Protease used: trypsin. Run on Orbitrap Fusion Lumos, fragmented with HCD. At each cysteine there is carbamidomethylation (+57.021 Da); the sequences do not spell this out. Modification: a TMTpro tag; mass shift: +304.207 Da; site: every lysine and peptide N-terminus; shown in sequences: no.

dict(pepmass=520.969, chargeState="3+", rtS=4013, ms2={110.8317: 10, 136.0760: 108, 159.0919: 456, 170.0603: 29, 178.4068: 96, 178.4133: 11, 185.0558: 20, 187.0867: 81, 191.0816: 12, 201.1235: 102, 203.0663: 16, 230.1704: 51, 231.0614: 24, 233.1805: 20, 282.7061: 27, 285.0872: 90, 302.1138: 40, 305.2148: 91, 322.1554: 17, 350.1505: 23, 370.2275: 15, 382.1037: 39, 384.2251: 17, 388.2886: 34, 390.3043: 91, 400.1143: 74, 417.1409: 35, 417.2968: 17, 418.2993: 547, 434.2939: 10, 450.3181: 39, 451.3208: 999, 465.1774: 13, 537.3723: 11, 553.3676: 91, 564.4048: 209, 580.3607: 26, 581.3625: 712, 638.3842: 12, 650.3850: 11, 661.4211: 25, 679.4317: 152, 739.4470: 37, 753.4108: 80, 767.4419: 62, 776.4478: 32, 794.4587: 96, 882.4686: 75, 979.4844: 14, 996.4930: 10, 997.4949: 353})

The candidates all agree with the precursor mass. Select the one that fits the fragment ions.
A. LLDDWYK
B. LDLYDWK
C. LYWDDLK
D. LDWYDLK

(C)
b and y ions matched to peaks: 2 for A, 2 for B, 10 for C and 7 for D.

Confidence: 99%
Fragment matches: imm(Y) = 136.0760, imm(W) = 159.0919, internal DD-CO = 203.0663, internal DD = 231.0614, y2++ = 282.7061, internal WD = 302.1138, intact tag = 305.2148, internal YW-CO = 322.1554, internal YW = 350.1505, a1 = 390.3043, internal WDD = 417.1409, b1 = 418.2993, y1-NH3 = 434.2939, y1 = 451.3208, internal YWD = 465.1774, a2 = 553.3676, y2 = 564.4048, b2 = 581.3625, y3-H2O = 661.4211, y3 = 679.4317, a3 = 739.4470, b3 = 767.4419, y4-H2O = 776.4478, y4 = 794.4587, b4 = 882.4686, b5-H2O = 979.4844, b5 = 997.4949